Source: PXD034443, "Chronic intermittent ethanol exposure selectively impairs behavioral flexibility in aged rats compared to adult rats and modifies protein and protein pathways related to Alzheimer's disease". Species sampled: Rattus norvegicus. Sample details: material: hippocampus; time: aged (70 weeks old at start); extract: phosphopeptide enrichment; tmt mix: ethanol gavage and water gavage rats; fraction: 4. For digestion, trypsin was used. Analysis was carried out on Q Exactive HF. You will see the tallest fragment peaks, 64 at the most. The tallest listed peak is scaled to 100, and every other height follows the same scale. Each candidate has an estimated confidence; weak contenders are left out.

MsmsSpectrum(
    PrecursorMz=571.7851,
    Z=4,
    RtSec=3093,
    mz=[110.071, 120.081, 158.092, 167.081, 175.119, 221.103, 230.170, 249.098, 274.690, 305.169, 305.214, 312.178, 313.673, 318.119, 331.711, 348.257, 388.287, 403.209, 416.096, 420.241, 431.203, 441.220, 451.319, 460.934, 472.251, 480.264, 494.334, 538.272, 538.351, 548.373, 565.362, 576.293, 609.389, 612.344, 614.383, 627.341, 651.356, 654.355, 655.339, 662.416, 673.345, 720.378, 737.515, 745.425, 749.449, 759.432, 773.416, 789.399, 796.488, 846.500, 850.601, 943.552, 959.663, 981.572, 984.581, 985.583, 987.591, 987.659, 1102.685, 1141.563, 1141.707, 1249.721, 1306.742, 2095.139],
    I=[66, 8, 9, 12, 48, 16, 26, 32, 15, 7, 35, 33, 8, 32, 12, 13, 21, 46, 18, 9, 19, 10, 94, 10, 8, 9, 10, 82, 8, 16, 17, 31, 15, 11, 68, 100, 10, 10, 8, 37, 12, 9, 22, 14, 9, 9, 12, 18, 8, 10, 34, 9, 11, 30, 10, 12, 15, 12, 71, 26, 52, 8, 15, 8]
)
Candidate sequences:
* [TMTpro]-K[TMTpro]LHDM[Oxidation]GC[Carbamidomethyl]S[Phospho]LPEHR | confident, 99%
Mods: a TMTpro tag on the N-terminus, a TMTpro tag on K1, oxidation on M5, carbamidomethylation on C7 and phosphorylation on S8
Theoretical neutral mass: 2283.1151 Da
Neutral mass: 2283.111 Da
Assignments:
110.07	immonium H
158.09	y1-NH3+
175.12	y1+
305.21	whole tag
312.18	y2+
441.22	y3+
494.33	b3++
538.27	y4+
651.36	y5+
720.38	y6-H3PO4+
737.52	b1+
850.60	b2+
959.66	a3+
987.66	b3+
1102.69	b4+
1249.72	b5+
1306.74	b6+